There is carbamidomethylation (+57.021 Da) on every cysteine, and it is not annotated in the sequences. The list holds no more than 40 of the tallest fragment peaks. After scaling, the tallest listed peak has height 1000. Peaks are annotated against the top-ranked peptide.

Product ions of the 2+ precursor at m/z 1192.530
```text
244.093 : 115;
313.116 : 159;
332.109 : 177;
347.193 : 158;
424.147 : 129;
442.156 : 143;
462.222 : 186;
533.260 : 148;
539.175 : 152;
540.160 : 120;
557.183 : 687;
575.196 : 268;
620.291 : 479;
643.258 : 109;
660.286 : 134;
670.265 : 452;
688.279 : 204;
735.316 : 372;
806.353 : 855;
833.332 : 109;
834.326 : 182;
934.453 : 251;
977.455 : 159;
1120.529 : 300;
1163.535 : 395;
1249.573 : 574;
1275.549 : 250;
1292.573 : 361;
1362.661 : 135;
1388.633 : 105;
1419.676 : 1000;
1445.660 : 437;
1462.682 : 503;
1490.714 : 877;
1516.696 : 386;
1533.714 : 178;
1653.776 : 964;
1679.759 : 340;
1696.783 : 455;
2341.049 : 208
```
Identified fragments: 806.353 -> y8; 557.183 -> b5-H2O; 1462.682 -> y13; 620.291 -> y6; 1696.783 -> y15; 670.265 -> b6-H2O; 1445.660 -> y13-NH3; 1163.535 -> y10; 1516.696 -> y14-NH3; 735.316 -> y7; 1292.573 -> y11; 1679.759 -> y15-NH3; 575.196 -> b5; 1275.549 -> y11-NH3; 688.279 -> b6; 462.222 -> y4; 1533.714 -> y14; 332.109 -> internal-SED; 977.455 -> y9; 313.116 -> b3-H2O; 347.193 -> y3; 533.260 -> y5; 442.156 -> b4-H2O; 660.286 -> a6; 244.093 -> b2; 833.332 -> b7-H2O; 1388.633 -> y12-NH3
Assignment: ENSEDIYAGIEWK[+43.0058]ADSADAEK [good]
Mods: carbamylation on K13 | Theoretical neutral mass: 2383.0452 Da | Matched intensity: 62% | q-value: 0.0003

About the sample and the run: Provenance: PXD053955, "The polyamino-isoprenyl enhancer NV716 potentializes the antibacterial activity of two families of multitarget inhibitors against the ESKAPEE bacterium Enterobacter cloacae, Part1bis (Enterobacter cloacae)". The sample originates from Enterobacter cloacae. The study tests whether the membrane-permeabilizing enhancer NV716 lets oxadiazolone (OX) and cyclipostin/cyclophostin (CyC) inhibitors act on Enterobacter cloacae. It identifies their protein targets by click-chemistry activity-based protein profiling. Cultures were treated with alkyne probes iBPyneOX or CyC32yne plus NV716, or DMSO plus NV716 as the control. Biotin-clicked proteins were enriched on streptavidin and compared by label-free quantification. Sample conditions: strain: ATCC 23355; material: cell lysate; extract: streptavidin enrichment of click-labelled proteins. enzyme=trypsin. Measured on Q Exactive Plus. Fragment peaks have been charge-reduced to 1+ wherever their charge could be determined.